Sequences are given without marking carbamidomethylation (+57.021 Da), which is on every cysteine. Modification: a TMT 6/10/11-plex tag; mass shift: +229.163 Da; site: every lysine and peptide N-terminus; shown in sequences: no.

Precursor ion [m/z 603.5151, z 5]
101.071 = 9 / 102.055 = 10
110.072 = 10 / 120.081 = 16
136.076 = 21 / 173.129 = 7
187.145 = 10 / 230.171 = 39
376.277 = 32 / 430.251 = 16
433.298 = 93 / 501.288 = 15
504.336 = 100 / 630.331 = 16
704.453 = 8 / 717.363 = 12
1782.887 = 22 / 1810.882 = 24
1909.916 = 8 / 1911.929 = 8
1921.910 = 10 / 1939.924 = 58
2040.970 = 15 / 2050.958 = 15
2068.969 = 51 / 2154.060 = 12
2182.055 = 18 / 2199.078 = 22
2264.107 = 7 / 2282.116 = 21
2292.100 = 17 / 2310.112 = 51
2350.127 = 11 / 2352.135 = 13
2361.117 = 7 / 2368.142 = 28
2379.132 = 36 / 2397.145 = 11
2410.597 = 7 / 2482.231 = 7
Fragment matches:
* 376.28 = y1
* 433.30 = y2
* 504.34 = y3
* 704.45 = y5
* 430.25 = b2
* 501.29 = b3
* 630.33 = b4
* 717.36 = b5
* 1939.92 = b12
* 2068.97 = b13
* 2182.06 = b14
* 2310.11 = b15
* 2397.15 = b16
* 1921.91 = b12-H2O
* 2050.96 = b13-H2O
* 2292.10 = b15-H2O
* 2379.13 = b16-H2O
* 1911.93 = a12
* 2040.97 = a13
* 2154.06 = a14
* 2282.12 = a15
* 101.07 = Q immonium
* 102.06 = E immonium
* 136.08 = Y immonium
* 230.17 = whole tag
Proposed peptide: AEAESMYQIKYEELQSLAGK + a calcium ion in place of two protons (+37.947 Da) (site open) - probable
From protein: Keratin, type II cytoskeletal 8 (KRT8, P05787)
Position in protein: 276-295

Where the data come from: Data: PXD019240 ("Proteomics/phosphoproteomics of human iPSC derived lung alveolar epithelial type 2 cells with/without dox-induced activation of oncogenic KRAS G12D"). Organism(s): Homo sapiens. Sample details: strain: iPSC line with NKX2-1 GFP and SFTPC tdTomato reporters; material: iPSC-derived alveolar epithelial type 2 cells; genotype: doxycycline-inducible KRAS G12D in AAVS1; extract: whole proteome; tmt mix: doxycycline vs vehicle. Digestion enzyme: trypsin. Measurements were performed with Q Exactive HF-X as the instrument. These are deconvoluted peaks, so an ion of higher charge, the precursor included, can appear at its 1+ m/z.